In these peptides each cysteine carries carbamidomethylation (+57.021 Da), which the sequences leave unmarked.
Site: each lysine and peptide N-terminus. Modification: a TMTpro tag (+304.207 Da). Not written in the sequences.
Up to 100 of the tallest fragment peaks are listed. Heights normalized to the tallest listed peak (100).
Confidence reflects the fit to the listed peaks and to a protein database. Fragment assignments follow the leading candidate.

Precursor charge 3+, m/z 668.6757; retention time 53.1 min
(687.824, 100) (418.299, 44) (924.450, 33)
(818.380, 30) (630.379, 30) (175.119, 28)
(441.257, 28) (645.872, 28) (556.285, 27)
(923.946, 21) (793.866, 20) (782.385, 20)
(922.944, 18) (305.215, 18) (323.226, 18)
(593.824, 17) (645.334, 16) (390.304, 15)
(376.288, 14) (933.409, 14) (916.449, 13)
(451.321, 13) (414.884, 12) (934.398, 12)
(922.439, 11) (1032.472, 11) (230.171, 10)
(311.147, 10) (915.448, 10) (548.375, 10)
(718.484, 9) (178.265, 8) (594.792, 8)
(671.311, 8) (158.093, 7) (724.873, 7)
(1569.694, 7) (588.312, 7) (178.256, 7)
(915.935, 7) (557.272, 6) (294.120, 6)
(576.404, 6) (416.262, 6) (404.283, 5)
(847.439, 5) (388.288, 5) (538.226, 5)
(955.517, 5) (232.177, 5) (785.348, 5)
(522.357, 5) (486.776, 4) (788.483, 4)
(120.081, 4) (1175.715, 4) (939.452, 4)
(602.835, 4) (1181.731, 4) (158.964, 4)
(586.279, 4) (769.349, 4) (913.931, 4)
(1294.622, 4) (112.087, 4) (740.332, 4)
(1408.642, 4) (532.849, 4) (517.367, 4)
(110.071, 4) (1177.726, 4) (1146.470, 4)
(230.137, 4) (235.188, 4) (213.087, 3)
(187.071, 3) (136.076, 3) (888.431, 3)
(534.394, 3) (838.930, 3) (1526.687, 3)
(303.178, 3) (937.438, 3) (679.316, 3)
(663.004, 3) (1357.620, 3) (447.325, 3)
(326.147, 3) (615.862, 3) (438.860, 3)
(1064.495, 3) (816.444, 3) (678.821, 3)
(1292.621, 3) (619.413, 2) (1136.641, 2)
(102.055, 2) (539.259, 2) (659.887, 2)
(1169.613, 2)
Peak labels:
175.119	y1
441.257	y3
556.285	y4
671.311	y5
818.380	y6
933.409	y7
1032.472	y8
594.792	y9++
687.824	y11++
793.866	y13++
418.299	b1
630.379	b3
816.444	b5
486.776	b6++
593.824	b8++
724.873	b10++
782.385	b11++
838.930	b12++
915.448	b13++
158.093	y1-NH3
311.147	y2-NH3
539.259	y4-NH3
586.279	y9-NH3++
1357.620	y11-NH3
678.821	y11-H2O++
679.316	y11-NH3++
1569.694	y13-NH3
785.348	y13-NH3++
955.517	b6-NH3
1169.613	b8-NH3
390.304	a1
663.004	precursor-NH3+++
187.071	internal GE
213.087	internal PD
102.055	immonium E
110.071	immonium H
112.087	immonium R-NH3
120.081	immonium F
305.215	cleaved tag
Possible identities:
  IPDGERVDFDDIH(+15.99)R - high
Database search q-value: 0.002; Taxon: Mus musculus; Neutral mass: 2003.005 Da; Order not shown by the fragments: P2-D3, G4-E5

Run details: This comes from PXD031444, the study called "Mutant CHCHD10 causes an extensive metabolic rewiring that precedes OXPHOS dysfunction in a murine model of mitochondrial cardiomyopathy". Biological source: Mus musculus. Recorded for this sample: material: heart. Digestion of the proteins employed trypsin. Fragment spectra were generated by HCD and measured on Orbitrap Fusion Lumos.